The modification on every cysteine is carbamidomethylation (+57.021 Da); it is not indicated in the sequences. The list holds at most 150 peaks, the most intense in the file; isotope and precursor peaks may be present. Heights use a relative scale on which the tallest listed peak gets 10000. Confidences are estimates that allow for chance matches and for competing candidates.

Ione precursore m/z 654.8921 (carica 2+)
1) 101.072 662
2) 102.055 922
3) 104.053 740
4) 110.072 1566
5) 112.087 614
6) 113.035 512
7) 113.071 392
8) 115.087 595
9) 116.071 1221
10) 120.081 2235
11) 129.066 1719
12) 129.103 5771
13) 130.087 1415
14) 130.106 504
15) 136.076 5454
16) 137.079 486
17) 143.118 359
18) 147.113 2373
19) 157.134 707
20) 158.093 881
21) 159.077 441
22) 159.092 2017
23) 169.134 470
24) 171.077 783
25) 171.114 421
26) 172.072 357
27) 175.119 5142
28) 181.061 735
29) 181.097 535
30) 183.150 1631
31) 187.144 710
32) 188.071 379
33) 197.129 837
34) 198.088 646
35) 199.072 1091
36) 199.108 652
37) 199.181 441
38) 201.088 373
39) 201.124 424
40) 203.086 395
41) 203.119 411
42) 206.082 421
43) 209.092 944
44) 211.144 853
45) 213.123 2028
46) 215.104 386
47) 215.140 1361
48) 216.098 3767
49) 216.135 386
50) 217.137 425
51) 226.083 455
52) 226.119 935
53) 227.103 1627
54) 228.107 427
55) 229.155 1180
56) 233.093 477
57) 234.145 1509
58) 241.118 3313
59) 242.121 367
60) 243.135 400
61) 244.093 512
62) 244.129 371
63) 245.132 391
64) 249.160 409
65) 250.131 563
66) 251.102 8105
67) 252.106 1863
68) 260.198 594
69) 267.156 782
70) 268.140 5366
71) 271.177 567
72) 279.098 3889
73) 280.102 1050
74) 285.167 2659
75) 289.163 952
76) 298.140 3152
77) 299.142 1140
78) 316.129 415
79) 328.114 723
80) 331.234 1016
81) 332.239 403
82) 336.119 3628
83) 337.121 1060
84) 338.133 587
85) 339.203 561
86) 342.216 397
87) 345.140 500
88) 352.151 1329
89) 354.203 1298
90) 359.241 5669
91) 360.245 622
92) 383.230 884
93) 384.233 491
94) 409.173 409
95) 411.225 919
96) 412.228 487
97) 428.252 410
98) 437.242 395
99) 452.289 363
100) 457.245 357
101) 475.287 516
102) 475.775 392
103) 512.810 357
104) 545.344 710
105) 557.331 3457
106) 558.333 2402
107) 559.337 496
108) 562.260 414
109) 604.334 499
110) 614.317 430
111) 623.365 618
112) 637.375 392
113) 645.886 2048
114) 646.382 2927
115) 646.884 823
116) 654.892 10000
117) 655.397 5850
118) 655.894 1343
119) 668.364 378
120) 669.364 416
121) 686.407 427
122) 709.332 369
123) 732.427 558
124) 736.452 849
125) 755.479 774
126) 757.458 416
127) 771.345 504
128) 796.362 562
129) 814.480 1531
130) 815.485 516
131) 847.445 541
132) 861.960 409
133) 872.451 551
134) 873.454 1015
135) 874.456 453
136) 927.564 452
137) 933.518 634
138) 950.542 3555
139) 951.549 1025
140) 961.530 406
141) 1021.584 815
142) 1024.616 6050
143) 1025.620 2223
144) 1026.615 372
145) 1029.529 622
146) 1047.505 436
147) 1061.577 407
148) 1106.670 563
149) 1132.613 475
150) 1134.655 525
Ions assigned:
y1+ +R 175.119
y3+ +AL 359.241
y7+ 757.458
y8+ +G 814.480
y9+ +I 927.564
y10+ +P 1024.616
y10++ 512.810
b2+ +QR 285.167
b6+ 623.365
b7+ +L 736.452
b9+ +VD 950.542
b9++ 475.775
b10+ +A 1021.584
b11+ +L 1134.655
y1-NH3+ 158.093
y2-NH3+ 271.177
y3-NH3+ 342.216
y4-NH3+ 457.245
b2-H2O+ 267.156
b2-NH3+ 268.140
b9-NH3+ 933.518
a1+ 101.072
a11+ 1106.670
p-H2O++ 645.886
p-NH3++ 646.382
p++ 654.892
int PIGA 339.203
int PIGAL 452.289
R-NH3 immonium 112.087
y3+ isotope 360.245
p-NH3++ isotope 646.884
p++ isotope 655.397
p++ 2nd isotope 655.894
y8+ isotope 815.485
b9+ isotope 951.549
y10+ isotope 1025.620
y10+ 2nd isotope 1026.615
Best hit: QRPIGALVDALR (secure, 99%)
Modified residues: none | Elemental formula: C57H101N19O16 | Intensity explained: 37% | Bonds covered: 9 of 11 | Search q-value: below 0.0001 | Protein match: Pentafunctional AROM polypeptide (aro-1, Q8X071) | Residues: 517-528

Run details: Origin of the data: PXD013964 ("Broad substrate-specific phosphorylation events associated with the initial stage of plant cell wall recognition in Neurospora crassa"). Derived from Neurospora crassa. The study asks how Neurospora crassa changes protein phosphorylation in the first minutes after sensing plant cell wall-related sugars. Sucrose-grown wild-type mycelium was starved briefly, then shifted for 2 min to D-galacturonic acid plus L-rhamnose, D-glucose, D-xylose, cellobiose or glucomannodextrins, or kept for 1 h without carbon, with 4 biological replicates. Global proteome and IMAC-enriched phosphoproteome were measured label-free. Recorded for this sample: strain: FGSC 2489; genotype: wild type; medium: Vogel's salts, pre-grown on 2% sucrose; treatment: D-galacturonic acid + L-rhamnose; dose: 1 mM each; time: 2 minute. Protease: trypsin. The measurements were made on Q Exactive.